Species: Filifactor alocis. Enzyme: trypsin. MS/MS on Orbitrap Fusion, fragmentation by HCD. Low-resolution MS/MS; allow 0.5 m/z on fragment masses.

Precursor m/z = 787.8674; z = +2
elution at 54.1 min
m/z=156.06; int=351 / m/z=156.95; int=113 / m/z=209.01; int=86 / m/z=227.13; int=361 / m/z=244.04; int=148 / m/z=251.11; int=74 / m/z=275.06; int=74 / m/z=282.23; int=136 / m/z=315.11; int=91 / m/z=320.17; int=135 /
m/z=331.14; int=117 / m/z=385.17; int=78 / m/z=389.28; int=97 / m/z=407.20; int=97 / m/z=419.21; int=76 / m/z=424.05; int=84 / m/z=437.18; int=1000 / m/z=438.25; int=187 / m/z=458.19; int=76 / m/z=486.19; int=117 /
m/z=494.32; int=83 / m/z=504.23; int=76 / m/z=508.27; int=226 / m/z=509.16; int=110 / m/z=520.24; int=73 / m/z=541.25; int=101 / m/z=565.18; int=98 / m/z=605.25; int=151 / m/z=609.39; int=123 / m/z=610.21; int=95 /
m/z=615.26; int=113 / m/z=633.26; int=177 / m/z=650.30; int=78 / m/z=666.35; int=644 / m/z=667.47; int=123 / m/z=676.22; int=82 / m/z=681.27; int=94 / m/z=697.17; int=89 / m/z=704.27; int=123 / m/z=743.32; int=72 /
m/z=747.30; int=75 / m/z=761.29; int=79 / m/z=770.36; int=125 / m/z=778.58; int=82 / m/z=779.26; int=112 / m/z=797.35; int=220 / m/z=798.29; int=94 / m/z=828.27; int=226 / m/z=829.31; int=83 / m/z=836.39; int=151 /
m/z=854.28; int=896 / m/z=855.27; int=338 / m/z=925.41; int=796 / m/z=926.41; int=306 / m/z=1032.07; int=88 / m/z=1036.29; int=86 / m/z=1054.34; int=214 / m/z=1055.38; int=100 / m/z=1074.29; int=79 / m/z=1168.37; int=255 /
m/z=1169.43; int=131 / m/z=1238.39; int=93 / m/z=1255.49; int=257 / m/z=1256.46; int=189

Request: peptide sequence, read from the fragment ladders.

The precursor at m/z 787.8674 with charge 2+ has a neutral mass of 1573.720 Da.

y series read C-terminus first; origin at water plus a proton (19.018):
y1 156.06: +137.04 = H
y2 227.13: +71.07 = A
y4 437.18: +210.05 = perhaps L/I + P (order unknown)
y5 508.27: +71.09 = A
y6 609.39: +101.12 = T
y7 666.35: +56.96 = G
y8 797.35: +131.00 = M
y9 854.28: +56.93 = G
y10 925.41: +71.13 = A
y11 1054.34: +128.93 = E
y12 1168.37: +114.03 = N
y13 1255.49: +87.12 = S
Delta mass, final y ion to intact peptide (MH+): 319.24 = perhaps R + Y (order unknown)

b series, N-terminal residue first, counted from a proton (1.007):
b 320.17: +319.16 = perhaps R + Y (order unknown)
b 407.20: +87.03 = S
b 650.30: +243.10 = perhaps D + K/Q, or E + N, or G + W, or R + S (order unknown)

Together the steps give [319.16 Da]SNEAGMGTA[210.05 Da]AH, with each open stretch written as its mass.

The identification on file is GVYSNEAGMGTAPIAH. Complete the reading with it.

The gap of 319.16 is GVY, calculated 319.153.
The gap of 210.05 is PI, calculated 210.137.
The whole peptide comes to 1573.719 Da, against 1573.720 measured.

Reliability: confident, 99%
Peak assignments: 156.06 is y1+, 209.01 is y2-H2O+, 227.13 is y2+, 320.17 is b3+, 407.20 is b4+, 419.21 is y4-H2O+, 437.18 is y4+, 438.25 is y4+ isotope, 504.23 is b5-NH3+, 508.27 is y5+, 609.39 is y6+, 633.26 is b6-NH3+, 650.30 is b6+, 666.35 is y7+, 667.47 is y7+ isotope, 704.27 is b7-NH3+, 761.29 is b8-NH3+, 797.35 is y8+, 798.29 is y8+ isotope, 836.39 is y9-H2O+, 854.28 is y9+, 855.27 is y9+ isotope, 925.41 is y10+, 926.41 is y10+ isotope, 1054.34 is y11+, 1055.38 is y11+ isotope, 1168.37 is y12+, 1169.43 is y12+ isotope, 1255.49 is y13+, 1256.46 is y13+ isotope